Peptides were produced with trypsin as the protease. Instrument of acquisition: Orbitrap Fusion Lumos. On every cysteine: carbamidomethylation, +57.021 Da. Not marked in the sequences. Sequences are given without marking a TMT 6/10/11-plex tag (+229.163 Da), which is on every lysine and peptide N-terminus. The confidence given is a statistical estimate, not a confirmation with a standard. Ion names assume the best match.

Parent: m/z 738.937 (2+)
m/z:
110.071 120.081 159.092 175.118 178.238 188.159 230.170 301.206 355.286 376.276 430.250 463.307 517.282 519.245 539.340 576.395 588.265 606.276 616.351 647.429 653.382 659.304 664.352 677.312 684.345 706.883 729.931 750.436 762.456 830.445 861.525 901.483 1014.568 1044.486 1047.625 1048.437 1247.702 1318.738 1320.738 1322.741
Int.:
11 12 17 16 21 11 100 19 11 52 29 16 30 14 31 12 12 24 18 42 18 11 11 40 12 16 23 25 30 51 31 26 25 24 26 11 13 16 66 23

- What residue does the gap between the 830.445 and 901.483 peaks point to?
  Observed difference: 71.038. Matching residue: alanine (A). Residue mass: 71.037.

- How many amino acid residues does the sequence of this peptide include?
  Peptide length = 10 residues.

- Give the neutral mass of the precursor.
  Evaluating 2 × (m/z − 1.00728) gives 1475.859 Da.

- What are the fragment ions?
  m/z 376.276: y1
m/z 463.307: y2
m/z 576.395: y3
m/z 647.429: y4
m/z 762.456: y5
m/z 861.525: y6
m/z 1047.625: y8
m/z 301.206: b1
m/z 430.250: b2
m/z 517.282: b3
m/z 616.351: b4
m/z 830.445: b6
m/z 901.483: b7
m/z 1014.568: b8
m/z 729.931: parent-H2O^2+
m/z 230.170: tag ion

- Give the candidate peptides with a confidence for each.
  AESVVDALSK (confident)

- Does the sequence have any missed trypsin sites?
  Missed sites: 0.

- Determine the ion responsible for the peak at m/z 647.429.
  That's y4 at m/z 647.429, in other words the last 4 residues (ALSK), charge 1+.